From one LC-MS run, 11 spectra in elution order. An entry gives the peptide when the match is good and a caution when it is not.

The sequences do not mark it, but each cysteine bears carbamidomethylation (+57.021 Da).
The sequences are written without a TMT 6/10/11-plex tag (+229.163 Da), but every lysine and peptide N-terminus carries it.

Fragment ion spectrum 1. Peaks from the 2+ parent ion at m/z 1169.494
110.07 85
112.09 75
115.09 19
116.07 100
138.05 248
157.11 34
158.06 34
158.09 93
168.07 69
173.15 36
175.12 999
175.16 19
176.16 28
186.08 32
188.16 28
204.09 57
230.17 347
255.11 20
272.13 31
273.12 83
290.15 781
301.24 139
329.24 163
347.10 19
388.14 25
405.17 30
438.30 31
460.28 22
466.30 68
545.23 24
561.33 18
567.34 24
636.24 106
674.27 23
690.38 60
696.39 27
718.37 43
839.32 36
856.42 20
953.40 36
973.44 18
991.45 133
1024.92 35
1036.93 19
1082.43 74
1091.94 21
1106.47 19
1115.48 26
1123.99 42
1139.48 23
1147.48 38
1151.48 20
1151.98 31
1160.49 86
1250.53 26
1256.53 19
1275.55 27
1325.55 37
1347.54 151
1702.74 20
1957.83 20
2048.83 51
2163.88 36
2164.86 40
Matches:
1. VHTECCHGDLLECADDR, carrying a sodium ion in place of a proton (+21.982 Da) at an undetermined site (0.90)
Protein's organism: Homo sapiens
Marked peaks: y1 (175.12); y2 (290.15); tag ion (230.17); b1 (329.24); b9 (1347.54); a1 (301.24); y8 (991.45); y5 (636.24); y1-NH3 (158.09); precursor-H2O²⁺ (1160.49); immonium H (110.07); y2-NH3 (273.12); immonium R-NH3 (112.09); b16²⁺ (1082.43); b2 (466.30); a4 (690.38); b15 (2048.83); b4 (718.37); b16 (2163.88); b15²⁺ (1024.92); y1-H2O (157.11); y2-H2O (272.13); a2 (438.30); y3 (405.17); y3-NH3 (388.14); b3 (567.34); y9-NH3²⁺ (545.23); b9²⁺ (674.27); b12 (1702.74); y9 (1106.47); internal CAD (347.10); y8-H2O (973.44)

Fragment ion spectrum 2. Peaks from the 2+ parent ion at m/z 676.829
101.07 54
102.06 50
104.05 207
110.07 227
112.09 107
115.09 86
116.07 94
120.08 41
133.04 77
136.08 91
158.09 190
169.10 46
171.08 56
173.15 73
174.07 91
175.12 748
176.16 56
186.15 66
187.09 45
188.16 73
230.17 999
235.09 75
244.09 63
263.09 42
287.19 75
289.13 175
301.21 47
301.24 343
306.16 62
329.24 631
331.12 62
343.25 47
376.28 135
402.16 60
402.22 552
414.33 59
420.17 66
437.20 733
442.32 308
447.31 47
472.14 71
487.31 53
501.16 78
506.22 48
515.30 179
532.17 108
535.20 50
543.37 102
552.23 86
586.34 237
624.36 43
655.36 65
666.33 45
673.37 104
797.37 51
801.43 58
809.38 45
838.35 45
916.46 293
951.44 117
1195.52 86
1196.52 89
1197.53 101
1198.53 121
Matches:
1. GDIASQN(deam)MMR (0.99)
Calculated mass: 1351.6427 Da | Bonds covered: 9 of 9 | Protein's organism: Homo sapiens
Marked peaks: tag ion (230.17); y1 (175.12); y3 (437.20); b2 (402.22); b7 (916.46); b4 (586.34); immonium M (104.05); y1-NH3 (158.09); b3 (515.30); y2-NH3 (289.13); y8 (951.44); immonium R-NH3 (112.09); b5 (673.37); y4 (552.23); internal MM-CO (235.09); b1 (287.19); y3-NH3 (420.17); b5-H2O (655.36); internal QN(deam) (244.09); y2 (306.16); internal SQN(deam) (331.12); internal ASQN(deam) (402.16); b6 (801.43); immonium Q (101.07); a3 (487.31); y4-NH3 (535.20); y7 (838.35); internal MM (263.09)

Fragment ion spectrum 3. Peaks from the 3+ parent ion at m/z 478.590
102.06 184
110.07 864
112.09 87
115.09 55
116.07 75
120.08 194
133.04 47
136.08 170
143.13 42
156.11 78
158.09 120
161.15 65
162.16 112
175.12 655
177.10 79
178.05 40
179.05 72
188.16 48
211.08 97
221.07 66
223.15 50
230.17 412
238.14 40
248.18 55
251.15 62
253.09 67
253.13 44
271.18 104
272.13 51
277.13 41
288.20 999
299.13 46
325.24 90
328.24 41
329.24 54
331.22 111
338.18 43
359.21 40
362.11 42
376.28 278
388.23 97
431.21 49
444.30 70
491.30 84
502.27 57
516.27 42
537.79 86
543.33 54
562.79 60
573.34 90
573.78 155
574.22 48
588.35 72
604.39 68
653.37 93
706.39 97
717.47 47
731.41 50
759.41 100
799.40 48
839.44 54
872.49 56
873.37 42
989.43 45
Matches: not identified

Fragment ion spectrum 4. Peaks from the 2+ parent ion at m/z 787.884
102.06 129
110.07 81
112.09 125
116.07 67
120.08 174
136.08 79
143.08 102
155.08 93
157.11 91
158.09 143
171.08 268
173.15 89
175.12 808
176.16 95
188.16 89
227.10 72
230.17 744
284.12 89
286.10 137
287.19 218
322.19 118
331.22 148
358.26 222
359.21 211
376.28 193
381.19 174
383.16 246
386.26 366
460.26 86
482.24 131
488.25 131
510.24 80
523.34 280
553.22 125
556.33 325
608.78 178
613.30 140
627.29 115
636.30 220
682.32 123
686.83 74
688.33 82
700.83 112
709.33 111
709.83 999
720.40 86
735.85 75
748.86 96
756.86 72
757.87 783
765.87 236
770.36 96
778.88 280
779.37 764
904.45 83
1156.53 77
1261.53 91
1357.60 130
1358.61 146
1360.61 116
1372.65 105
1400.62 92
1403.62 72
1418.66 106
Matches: unknown

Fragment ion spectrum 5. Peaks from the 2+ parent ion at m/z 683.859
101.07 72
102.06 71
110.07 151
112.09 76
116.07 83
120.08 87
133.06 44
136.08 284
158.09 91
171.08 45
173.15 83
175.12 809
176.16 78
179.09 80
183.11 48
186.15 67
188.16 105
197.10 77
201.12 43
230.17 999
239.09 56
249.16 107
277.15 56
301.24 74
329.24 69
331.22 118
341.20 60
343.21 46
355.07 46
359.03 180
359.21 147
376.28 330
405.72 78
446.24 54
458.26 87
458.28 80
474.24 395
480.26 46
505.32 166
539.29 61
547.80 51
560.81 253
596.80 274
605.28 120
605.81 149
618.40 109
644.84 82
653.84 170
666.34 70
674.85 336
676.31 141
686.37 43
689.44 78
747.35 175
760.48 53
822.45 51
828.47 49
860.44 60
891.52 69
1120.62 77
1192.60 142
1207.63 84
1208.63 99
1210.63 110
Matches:
1. VELQELNDR + a sodium ion in place of a proton (+21.982 Da) (site open) (0.25)
Marked peaks: tag ion (230.17); y1 (175.12); precursor-H2O²⁺ (674.85); b8 (1192.60); y1-NH3 (158.09); b2 (458.28); immonium R-NH3 (112.09); a1 (301.24); immonium Q (101.07); immonium E (102.06); b1 (329.24)

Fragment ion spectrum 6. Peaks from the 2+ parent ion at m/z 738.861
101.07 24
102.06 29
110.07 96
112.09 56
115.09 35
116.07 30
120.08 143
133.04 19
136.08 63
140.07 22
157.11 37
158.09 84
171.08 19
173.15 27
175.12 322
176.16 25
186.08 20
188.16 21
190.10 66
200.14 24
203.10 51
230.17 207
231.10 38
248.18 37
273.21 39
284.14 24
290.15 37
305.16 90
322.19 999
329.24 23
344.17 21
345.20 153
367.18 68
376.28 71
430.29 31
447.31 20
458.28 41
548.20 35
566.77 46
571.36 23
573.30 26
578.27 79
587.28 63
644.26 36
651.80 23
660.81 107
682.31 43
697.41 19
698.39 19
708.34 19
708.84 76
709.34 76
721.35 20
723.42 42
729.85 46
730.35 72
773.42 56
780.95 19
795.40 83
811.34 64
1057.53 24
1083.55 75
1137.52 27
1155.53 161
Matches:
1. DIISDTSGDFR with a sodium ion in place of a proton (+21.982 Da) (unlocalised) (0.90)
Marked peaks: y2 (322.19); y1 (175.12); tag ion (230.17); b9 (1155.53); b1 (345.20); immonium F (120.08); y2-NH3 (305.16); y1-NH3 (158.09); b5 (795.40); precursor-NH3²⁺ (730.35); immonium R-NH3 (112.09); precursor-H2O²⁺ (729.85); y10²⁺ (566.77); y6 (682.31); b2 (458.28); y1-H2O (157.11); a2 (430.29); b9-H2O (1137.52); b3 (571.36)

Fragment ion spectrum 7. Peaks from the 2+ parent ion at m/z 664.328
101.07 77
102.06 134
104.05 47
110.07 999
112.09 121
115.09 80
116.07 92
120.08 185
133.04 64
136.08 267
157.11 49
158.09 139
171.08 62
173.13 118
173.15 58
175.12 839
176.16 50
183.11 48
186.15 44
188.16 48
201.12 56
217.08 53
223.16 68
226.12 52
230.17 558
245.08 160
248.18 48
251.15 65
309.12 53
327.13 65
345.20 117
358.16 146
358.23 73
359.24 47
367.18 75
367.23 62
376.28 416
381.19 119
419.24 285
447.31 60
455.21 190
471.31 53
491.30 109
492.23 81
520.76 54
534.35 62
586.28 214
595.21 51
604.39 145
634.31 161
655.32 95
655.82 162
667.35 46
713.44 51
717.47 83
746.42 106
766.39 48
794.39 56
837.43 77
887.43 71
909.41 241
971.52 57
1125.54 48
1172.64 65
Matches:
1. DNLAEDIMR and a sodium ion in place of a proton (+21.982 Da), position not fixed by the fragments (0.90)
Protein's organism: Homo sapiens
Marked peaks: y1 (175.12); tag ion (230.17); y3 (419.24); b6 (909.41); precursor-NH3²⁺ (655.82); y1-NH3 (158.09); immonium R-NH3 (112.09); b1 (345.20); precursor-H2O²⁺ (655.32); y8²⁺ (492.23); b5 (794.39); y1-H2O (157.11); a5 (766.39); immonium M (104.05)

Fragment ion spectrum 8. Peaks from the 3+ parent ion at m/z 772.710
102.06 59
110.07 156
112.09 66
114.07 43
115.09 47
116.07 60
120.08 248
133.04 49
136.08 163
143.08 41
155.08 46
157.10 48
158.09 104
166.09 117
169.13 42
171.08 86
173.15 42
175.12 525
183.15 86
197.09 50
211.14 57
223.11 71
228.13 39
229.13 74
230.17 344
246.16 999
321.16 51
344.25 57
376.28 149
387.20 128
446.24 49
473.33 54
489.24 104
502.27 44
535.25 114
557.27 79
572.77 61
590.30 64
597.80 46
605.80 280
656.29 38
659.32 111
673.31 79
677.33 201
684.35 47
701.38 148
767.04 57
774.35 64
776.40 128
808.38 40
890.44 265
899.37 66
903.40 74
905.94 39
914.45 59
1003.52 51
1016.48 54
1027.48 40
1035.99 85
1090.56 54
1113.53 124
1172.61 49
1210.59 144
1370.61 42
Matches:
1. RAEDGSVIDYELIDQDAR, carrying a sodium ion in place of a proton (+21.982 Da) at an undetermined site (0.35)
Marked peaks: y2 (246.16); y1 (175.12); tag ion (230.17); immonium Y (136.08); b4 (701.38); y1-NH3 (158.09); y4 (489.24); b16²⁺ (1035.99); y2-NH3 (229.13); immonium R-NH3 (112.09); y9²⁺ (572.77); b14²⁺ (914.45); immonium E (102.06); precursor-NH3³⁺ (767.04); b9 (1172.61); b4-NH3 (684.35); y14²⁺ (808.38); b16-NH3²⁺ (1027.48); b14-NH3²⁺ (905.94)

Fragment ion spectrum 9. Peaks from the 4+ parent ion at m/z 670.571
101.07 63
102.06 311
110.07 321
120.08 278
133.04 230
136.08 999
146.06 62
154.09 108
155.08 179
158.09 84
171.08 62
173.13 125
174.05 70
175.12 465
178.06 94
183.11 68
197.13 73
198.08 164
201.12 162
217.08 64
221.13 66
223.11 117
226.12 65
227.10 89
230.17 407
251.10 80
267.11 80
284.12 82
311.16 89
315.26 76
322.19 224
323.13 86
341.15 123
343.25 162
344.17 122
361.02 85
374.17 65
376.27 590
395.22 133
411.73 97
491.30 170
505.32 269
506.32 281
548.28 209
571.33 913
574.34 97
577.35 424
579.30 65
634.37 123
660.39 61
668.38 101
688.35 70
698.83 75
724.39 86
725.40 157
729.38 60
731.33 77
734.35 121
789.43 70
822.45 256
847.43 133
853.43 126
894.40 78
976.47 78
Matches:
1. IYAM(ox)EISDNPGEHELGEPEFR as its M+1 isotope (0.99)
Calculated mass: 2677.2533 Da | Bonds covered: 13 of 20 | Protein's organism: Homo sapiens
Marked peaks: immonium Y (136.08); y1 (175.12); b3 (577.35); tag ion (230.17); immonium H (110.07); immonium E (102.06); b2 (506.32); immonium F (120.08); y2 (322.19); y4 (548.28); b1 (343.25); y7 (847.43); b5 (853.43); y6 (734.35); b4 (724.39); y1-NH3 (158.09); internal PGE (284.12); y8 (976.47); a1 (315.26); y12²⁺ (698.83); b5-CH4SO (789.43); internal PEF (374.17); y3²⁺ (226.12); b4-CH4SO (660.39)

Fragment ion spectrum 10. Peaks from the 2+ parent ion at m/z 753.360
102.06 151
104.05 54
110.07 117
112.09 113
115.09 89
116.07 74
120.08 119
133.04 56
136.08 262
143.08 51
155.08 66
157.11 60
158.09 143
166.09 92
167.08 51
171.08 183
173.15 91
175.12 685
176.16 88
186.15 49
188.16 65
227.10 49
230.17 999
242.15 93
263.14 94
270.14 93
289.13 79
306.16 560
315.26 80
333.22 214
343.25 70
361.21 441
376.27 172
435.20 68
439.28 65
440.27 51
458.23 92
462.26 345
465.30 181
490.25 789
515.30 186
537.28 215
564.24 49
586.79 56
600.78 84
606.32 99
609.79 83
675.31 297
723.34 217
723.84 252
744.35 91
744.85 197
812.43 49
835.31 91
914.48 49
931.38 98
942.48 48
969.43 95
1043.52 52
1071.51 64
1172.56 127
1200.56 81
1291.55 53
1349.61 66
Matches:
1. LGDLYEEEMR plus a sodium ion in place of a proton (+21.982 Da), site not determined (0.90)
Protein's organism: Homo sapiens
Marked peaks: tag ion (230.17); y1 (175.12); y2 (306.16); immonium Y (136.08); b3 (537.28); precursor-NH3²⁺ (744.85); immonium E (102.06); y1-NH3 (158.09); a8 (1172.56); immonium R-NH3 (112.09); y7 (969.43); precursor-H2O²⁺ (744.35); b8 (1200.56); a1 (315.26); y2-NH3 (289.13); b1 (343.25); y3 (435.20); b7 (1071.51); y1-H2O (157.11); immonium M (104.05); a7 (1043.52); a6 (914.48); y4 (564.24); b6 (942.48)

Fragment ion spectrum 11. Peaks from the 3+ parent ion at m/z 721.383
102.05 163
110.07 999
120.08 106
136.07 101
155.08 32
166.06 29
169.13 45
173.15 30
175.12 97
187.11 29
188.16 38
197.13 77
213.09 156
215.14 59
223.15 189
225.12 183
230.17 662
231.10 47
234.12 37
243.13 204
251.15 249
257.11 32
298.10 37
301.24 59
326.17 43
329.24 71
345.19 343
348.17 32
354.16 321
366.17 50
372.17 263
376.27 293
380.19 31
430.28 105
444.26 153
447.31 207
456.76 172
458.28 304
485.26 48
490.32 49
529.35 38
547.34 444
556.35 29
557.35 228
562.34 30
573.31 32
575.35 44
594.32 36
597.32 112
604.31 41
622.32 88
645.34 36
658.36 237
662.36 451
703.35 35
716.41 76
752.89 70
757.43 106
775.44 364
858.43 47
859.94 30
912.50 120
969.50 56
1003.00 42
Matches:
1. VDVDVPDVNIEGPDAK + a sodium ion in place of a proton (+21.982 Da) (site open) (0.90)
Protein's organism: Homo sapiens
Marked peaks: tag ion (230.17); y1 (376.27); b4 (658.36); y2 (447.31); b2 (444.26); y9²⁺ (597.32); b5 (757.43); y2-NH3 (430.28); y5 (716.41); b1 (329.24); y12²⁺ (752.89); a1 (301.24); b7 (969.50); y11²⁺ (703.35); y14²⁺ (859.94); y3 (562.34)

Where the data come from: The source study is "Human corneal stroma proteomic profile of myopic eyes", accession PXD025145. The origin of the sample is Homo sapiens. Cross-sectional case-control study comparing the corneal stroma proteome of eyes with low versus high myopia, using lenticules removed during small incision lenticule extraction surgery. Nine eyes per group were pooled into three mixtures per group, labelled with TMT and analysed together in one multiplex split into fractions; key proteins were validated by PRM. The sample: run type: fraction series; material: corneal stroma tissue (surgical lenticule); clinical group: myopia; tmt channels: low myopia (3 pools) and high myopia (3 pools); fraction: fraction 2. The protease here was trypsin. For these measurements the instrument was Q Exactive and fragmentation was done by HCD.